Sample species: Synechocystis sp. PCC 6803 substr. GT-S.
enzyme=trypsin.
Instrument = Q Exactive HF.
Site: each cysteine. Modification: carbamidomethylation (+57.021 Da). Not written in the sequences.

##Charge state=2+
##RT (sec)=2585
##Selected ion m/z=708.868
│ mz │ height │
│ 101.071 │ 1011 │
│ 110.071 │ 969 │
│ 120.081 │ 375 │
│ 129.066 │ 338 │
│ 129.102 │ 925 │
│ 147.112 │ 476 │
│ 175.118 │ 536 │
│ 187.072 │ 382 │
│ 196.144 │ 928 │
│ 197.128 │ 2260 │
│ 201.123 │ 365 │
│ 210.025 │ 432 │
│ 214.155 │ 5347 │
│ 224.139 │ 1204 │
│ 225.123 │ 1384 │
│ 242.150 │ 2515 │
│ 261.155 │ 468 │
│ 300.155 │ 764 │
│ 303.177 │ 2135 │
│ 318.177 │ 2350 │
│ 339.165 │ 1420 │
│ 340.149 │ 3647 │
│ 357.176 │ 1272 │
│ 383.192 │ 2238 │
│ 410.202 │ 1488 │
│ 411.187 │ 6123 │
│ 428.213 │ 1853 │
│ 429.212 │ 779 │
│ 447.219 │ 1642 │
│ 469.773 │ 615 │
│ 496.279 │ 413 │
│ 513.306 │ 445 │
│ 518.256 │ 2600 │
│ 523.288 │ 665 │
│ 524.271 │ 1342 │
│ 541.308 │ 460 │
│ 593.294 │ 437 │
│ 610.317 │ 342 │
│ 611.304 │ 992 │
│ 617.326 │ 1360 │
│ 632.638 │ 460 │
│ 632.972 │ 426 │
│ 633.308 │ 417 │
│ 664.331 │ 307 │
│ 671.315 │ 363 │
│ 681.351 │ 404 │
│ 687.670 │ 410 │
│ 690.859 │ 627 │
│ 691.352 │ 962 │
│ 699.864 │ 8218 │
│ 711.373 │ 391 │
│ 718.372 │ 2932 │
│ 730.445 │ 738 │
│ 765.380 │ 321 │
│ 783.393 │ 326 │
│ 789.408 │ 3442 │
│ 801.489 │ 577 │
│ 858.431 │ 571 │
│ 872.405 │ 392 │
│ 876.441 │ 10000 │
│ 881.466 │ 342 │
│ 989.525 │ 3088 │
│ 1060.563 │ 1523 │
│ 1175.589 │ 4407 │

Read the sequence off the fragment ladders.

Neutral precursor mass: 1415.721 Da, from m/z 708.868 at charge 2+.

y series, read from the C-terminus, starting from water plus a proton (19.018):
y1 147.112: +128.094 = K
y2 261.155: +114.043 = N
y3 318.177: +57.022 = G
y4 447.219: +129.042 = E
y5 518.256: +71.037 = A
y6 617.326: +99.070 = V
y7 718.372: +101.046 = T
y8 789.408: +71.036 = A
y9 876.441: +87.033 = S
y10 989.525: +113.084 = L/I
y11 1060.563: +71.038 = A
y12 1175.589: +115.026 = D
The gap from the last y ion to the whole peptide (MH+) is 241.14, which corresponds to a gap that may be L/I + Q (this step gives no order)

Beginning at a proton (1.007), read the b ions from the N-terminus:
b2 242.150: +241.143 = a gap that may be L/I + Q (this step gives no order)
b3 357.176: +115.026 = D
b4 428.213: +71.037 = A

These steps get as far as <241.143>DALSATVAEGNK, leaving the gaps open. L is written for L/I.

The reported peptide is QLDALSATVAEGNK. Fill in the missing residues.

The gap of 241.143 is QL, calculated 241.143.
Whole peptide: calculated 1415.726 Da, measured 1415.721.

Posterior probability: 0.99
Annotated peaks:
* 101.071 = a1
* 129.102 = y1-H2O
* 147.112 = y1
* 187.072 = DA internal
* 201.123 = LS internal
* 214.155 = a2
* 224.139 = b2-H2O
* 225.123 = b2-NH3
* 242.150 = b2
* 261.155 = y2
* 300.155 = LDA internal
* 318.177 = y3
* 339.165 = b3-H2O
* 340.149 = b3-NH3
* 357.176 = b3
* 410.202 = b4-H2O
* 411.187 = b4-NH3
* 428.213 = b4
* 429.212 = y4-H2O
* 447.219 = y4
* 518.256 = y5
* 523.288 = b5-H2O
* 524.271 = b5-NH3
* 610.317 = b6-H2O
* 611.304 = b6-NH3
* 617.326 = y6
* 681.351 = b7-H2O
* 699.864 = precursor-H2O++
* 718.372 = y7
* 783.393 = b8-NH3
* 789.408 = y8
* 858.431 = y9-H2O
* 876.441 = y9
* 881.466 = b9-H2O
* 989.525 = y10
* 1060.563 = y11
* 1175.589 = y12